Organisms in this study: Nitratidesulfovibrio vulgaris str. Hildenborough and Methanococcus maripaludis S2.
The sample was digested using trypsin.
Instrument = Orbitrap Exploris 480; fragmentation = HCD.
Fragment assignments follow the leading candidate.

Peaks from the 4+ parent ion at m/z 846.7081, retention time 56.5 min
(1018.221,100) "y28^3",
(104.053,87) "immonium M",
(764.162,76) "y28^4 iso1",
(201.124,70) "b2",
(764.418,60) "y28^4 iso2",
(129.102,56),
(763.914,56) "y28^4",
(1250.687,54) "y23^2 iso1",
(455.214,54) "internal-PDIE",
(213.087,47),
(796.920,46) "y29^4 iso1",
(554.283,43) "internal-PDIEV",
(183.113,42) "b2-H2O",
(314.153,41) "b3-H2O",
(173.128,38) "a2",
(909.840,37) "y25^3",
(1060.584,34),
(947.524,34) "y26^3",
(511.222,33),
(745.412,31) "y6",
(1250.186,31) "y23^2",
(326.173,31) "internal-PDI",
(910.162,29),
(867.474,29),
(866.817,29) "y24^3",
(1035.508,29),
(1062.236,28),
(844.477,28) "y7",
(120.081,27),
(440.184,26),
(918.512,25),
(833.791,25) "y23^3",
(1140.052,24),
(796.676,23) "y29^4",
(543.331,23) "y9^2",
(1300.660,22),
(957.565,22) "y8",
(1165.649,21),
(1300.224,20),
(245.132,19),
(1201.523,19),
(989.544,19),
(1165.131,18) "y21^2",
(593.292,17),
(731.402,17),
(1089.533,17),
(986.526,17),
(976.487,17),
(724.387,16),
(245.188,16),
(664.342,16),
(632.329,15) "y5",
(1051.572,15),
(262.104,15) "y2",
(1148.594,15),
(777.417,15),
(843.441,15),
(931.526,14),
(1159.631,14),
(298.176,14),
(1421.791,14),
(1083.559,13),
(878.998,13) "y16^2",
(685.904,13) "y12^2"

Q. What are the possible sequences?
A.
1. VTMPDIEVGLTDEVKASLDDAVKLVLEKINE	99%